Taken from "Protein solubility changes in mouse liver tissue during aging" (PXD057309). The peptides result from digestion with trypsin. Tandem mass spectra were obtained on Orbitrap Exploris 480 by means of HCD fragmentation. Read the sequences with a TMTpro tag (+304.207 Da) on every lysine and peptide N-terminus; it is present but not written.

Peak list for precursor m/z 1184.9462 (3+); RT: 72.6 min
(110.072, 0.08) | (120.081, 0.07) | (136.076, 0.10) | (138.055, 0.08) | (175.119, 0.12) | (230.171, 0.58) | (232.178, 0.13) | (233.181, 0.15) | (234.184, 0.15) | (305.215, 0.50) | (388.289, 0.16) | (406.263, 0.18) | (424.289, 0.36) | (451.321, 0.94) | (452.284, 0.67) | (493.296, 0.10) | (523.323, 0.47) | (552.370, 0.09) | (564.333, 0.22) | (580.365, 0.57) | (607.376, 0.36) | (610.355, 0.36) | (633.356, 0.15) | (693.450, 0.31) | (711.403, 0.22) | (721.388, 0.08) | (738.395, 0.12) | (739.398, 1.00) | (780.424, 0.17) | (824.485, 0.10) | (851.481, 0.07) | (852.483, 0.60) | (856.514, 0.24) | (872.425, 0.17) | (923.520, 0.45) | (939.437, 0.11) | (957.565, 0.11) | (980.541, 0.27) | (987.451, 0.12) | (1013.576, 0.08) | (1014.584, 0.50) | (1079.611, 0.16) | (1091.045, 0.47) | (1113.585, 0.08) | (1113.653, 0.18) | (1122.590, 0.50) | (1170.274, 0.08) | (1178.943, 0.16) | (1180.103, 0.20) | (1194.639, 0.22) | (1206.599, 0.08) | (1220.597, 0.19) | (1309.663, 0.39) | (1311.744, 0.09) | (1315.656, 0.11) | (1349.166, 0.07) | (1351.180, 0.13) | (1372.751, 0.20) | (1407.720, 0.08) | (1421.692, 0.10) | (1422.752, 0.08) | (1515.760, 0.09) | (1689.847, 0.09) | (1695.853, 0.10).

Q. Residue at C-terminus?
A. Lysine [K].

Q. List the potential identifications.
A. FASEIAGVDDLGTTGRGNDMQVGTYIEK
Certainty: very high, 99%

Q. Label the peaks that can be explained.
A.
120.081,imm F
136.076,imm Y
305.215,whole tag
424.289,a1
451.321,y1
452.284,b1
523.323,b2
580.365,y2
610.355,b3
693.450,y3
711.403,a4
721.388,b4-H2O
739.398,b4
824.485,a5
852.483,b5
856.514,y4
923.520,b6
957.565,y5
980.541,b7
1014.584,y6
1079.611,b8
1091.045,b19^2
1113.585,y18-H2O^2
1113.653,y7
1122.590,y18^2
1178.943,precursor-H2O^3
1180.103,y19^2
1194.639,b9
1220.597,b21^2
1309.663,b10
1315.656,y22^2
1349.166,b24^2
1351.180,y23^2
1372.751,y9
1407.720,y24^2
1421.692,b25-H2O^2
1422.752,b11
1515.760,y26^2